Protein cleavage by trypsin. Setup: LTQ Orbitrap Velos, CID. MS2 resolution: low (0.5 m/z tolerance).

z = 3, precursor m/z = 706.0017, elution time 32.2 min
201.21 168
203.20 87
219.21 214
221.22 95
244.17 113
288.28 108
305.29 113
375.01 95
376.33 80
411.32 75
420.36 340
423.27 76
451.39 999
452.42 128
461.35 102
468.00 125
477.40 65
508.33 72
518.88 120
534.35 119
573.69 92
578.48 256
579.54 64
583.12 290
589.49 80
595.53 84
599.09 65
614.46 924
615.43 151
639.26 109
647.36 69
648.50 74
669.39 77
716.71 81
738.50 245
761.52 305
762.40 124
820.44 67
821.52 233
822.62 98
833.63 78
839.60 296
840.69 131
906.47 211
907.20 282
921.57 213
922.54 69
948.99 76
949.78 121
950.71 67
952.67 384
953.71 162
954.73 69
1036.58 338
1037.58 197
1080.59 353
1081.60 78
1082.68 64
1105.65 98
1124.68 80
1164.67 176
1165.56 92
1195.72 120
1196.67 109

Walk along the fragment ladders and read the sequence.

The 3+ precursor at m/z 706.0017 corresponds to a neutral mass of 2114.983 Da.

Series: y; read from: C-terminus; start: water plus a proton (19.018):
y1 451.39: +432.37 = K(+304.21)
y2 614.46: +163.07 = Y
y3 761.52: +147.06 = perhaps F, or M(+15.99)
y4 921.57: +160.05 = C(+57.02)
y5 1036.58: +115.01 = D
y6 1164.67: +128.09 = Q
Delta mass, final y ion to intact peptide (MH+): 951.32 = residues not identified by this step

b ladder, starting at 1.007 for a proton, read from the N-terminus:
b1 420.36: +419.35 = D with the terminal +304.21
b2 477.40: +57.04 = G
b3 578.48: +101.08 = T
b4 738.50: +160.02 = C(+57.02)
b5 839.60: +101.10 = T
b6 952.67: +113.07 = L/I
b7 1080.59: +127.92 = Q
b8 1195.72: +115.13 = D

From these steps alone: [+304.2054]-DGTC[+57.0215]TLQDC[+57.0215][147.06]YK[+304.2054]. Each L may be isoleucine.

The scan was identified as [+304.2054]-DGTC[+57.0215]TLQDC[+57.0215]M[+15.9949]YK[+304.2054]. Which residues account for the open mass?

The gap of 147.06 is M[+15.9949], calculated 147.035.
Whole peptide: calculated 2114.990 Da, measured 2114.983.

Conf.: very high
Fragment ions:
451.39,y1
614.46,y2
761.52,y3
921.57,y4
461.35,y4++
1036.58,y5
518.88,y5++
1164.67,y6
583.12,y6++
820.44,y10++
420.36,b1
477.40,b2
578.48,b3
738.50,b4
839.60,b5
952.67,b6
1080.59,b7
1195.72,b8
833.63,b11++
821.52,b5-H2O
468.00,b6-H2O++
589.49,b8-H2O++
669.39,b9-H2O++
452.42,y1 isotope
579.54,b3 isotope
615.43,y2 isotope
762.40,y3 isotope
822.62,b5-H2O isotope
840.69,b5 isotope
922.54,y4 isotope
953.71,b6 isotope
1037.58,y5 isotope
1081.60,b7 isotope
1165.56,y6 isotope
1196.67,b8 isotope